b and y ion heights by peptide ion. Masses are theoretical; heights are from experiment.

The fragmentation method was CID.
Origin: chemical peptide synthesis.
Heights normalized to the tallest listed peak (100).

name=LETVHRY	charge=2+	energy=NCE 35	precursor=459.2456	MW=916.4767
  m/z (Th)   Relative annotation
--------------------------------
   182.081         28         y1
   243.134         38         b2
   287.658          1       y4++
   338.182         86         y2
   344.182         13         b3
   368.709         34       b6++
   402.704         17       y6++
   443.250          5         b4
   475.241         59         y3
   574.310         28         y4
   580.309         11         b5
   675.357        100         y5
   736.410         25         b6
   804.400          6         y6
//

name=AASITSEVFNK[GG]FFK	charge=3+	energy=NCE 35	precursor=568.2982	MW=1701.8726
  m/z (Th)   Relative annotation
--------------------------------
   230.114          2         b3
   294.181          3         y2
   343.198          1         b4
   399.219          2       y5++
   441.250          3         y3
   444.245          2         b5
   472.753          7       y6++
   522.287          4       y7++
   586.809          1       y8++
   630.325          9       y9++
   680.848         31      y10++
   683.388          2         y4
   737.390         10      y11++
   780.906        100      y12++
   797.430          3         y5
   816.425          8      y13++
   944.499          2         y6
//

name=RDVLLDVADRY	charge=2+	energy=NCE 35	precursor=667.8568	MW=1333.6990
  m/z (Th)   Relative annotation
--------------------------------
   272.135          7         b2
   338.182         34         y2
   371.204          3         b3
   441.756          4       b8++
   453.209          5         y3
   484.288          5         b4
   524.246          5         y4
   532.293          3       y9++
   577.320         31      b10++
   589.806          4      y10++
   597.372         13         b5
   623.315         96         y5
   712.399        100         b6
   738.342          8         y6
   811.467          9         b7
   851.426          5         y7
   882.504          8         b8
   964.510          5         y8
   997.531         54         b9
  1063.578         14         y9
  1178.605          5        y10
//

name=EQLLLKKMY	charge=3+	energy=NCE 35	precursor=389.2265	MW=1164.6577
  m/z (Th)   Relative annotation
--------------------------------
   182.081         12         y1
   285.159         12       y4++
   341.701         34       y5++
   371.193          6         b3
   398.243        100       y6++
   454.786         59       y7++
   484.277         19         b4
   492.799         12       b8++
   569.312          3         y4
//